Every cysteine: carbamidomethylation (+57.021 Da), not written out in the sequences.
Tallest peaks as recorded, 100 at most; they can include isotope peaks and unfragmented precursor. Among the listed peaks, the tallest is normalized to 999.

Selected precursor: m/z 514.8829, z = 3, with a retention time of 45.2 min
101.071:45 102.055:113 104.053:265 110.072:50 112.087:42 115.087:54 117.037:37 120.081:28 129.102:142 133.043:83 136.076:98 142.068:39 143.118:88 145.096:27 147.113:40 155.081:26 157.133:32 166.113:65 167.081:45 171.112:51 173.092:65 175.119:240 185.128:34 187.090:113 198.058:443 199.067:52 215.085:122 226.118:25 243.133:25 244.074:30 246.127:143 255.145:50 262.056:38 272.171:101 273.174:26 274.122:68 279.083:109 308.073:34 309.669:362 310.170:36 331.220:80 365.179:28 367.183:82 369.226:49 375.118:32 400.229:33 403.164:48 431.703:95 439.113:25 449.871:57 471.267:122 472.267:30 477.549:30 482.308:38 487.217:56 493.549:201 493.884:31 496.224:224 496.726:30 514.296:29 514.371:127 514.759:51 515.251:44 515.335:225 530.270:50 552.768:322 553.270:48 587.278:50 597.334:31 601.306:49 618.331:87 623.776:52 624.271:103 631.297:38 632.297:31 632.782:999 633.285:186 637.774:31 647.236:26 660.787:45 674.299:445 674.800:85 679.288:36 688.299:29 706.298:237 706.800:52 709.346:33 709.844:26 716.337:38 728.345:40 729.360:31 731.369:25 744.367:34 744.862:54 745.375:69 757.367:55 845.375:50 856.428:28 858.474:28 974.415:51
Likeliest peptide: MM(+15.99)CLEEDASERR
Estimated probability: 98%
Runners-up: n/a
Elemental formula: C58H99N19O24S3 | Mass error: -0.2 ppm | Order not fixed by the main ion series: A8-E10
Interpreted peaks: 632.782: y10++, 674.299: y11-CH4SO++, 309.669: y5++, 552.768: y9++, 104.053: M immonium, 175.119: y1, 706.298: y11++, 496.224: y8++, 493.549: precursor-CH4SO+++, 633.285: y10++ iso1, 246.127: internal CL-CO, 215.085: b2-CH4SO, 102.055: E immonium, 279.083: b2, 624.271: y10-NH3++, 431.703: y7++, 618.331: y5, 674.800: y11-CH4SO++ iso1, 133.043: C(cam) immonium, 367.183: y6++, 331.220: y2, 274.122: internal CL, 166.113: y2++, 487.217: y8-H2O++, 706.800: y11++ iso1, 623.776: y10-H2O++, 974.415: y8-NH3, 530.270: y4-NH3, 845.375: y7-NH3, 601.306: y5-NH3, 403.164: internal CLE, 553.270: y9++ iso1, 112.087: R-NH3 immonium, 716.337: y6-NH3, 310.170: y5++ iso1, 308.073: internal M(+15.99)C, 375.118: b3-CH4SO, 493.884: precursor-CH4SO+++ iso1, 496.726: y8++ iso1, 439.113: b3, 243.133: internal LE

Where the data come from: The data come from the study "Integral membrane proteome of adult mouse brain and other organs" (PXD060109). Origin (species): Mus musculus. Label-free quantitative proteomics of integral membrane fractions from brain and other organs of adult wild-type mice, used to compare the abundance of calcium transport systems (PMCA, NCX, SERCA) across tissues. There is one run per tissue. Experimental condition: genotype: wild type; material: kidney; extract: integral membrane fraction (carbonate-extracted); time: adult. The proteins had been digested by trypsin.